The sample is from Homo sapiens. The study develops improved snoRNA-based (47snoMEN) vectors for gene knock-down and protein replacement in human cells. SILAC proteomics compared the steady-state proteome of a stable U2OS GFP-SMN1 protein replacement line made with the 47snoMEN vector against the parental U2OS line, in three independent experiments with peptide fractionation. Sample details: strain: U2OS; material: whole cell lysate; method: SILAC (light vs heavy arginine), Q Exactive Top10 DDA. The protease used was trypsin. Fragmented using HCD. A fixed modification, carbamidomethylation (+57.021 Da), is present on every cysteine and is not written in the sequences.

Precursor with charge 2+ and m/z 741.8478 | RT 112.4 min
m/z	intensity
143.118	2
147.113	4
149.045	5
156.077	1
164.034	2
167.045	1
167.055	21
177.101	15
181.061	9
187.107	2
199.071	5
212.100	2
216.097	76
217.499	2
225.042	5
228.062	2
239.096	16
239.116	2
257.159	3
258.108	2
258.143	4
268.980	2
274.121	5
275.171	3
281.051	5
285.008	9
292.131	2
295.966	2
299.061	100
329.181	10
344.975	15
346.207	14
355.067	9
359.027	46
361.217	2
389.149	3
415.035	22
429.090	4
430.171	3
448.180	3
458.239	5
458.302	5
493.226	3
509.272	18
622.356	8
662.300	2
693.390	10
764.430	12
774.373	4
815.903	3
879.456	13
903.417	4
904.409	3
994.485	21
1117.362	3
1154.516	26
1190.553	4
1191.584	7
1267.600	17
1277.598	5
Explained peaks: 216.097 = b2, 1154.516 = y10, 994.485 = y9, 509.272 = y4, 1267.600 = y11, 346.207 = y3, 879.456 = y8, 764.430 = y7, 693.390 = y6, 329.181 = b3, 622.356 = y5, 199.071 = b2-NH3, 258.143 = y2-NH3, 147.113 = y1, 257.159 = y2-H2O, 275.171 = y2, 389.149 = int. ICD, 258.108 = int. N[Deamidated]AA
ID: SQICDN[Deamidated]AALYAQK [0.99]
PTMs: deamidation on N6
Chemical formula: C62H99N17O23S
Theoretical neutral mass: 1481.6820 Da
Mass error: -0.7 ppm
From protein: Exportin-2 (CSE1L, P55060)
Position in protein: 269-281
Protein's organism: Homo sapiens
Precursor neutral mass: 1481.681 Da
Residues whose order the peaks leave open: S1-Q2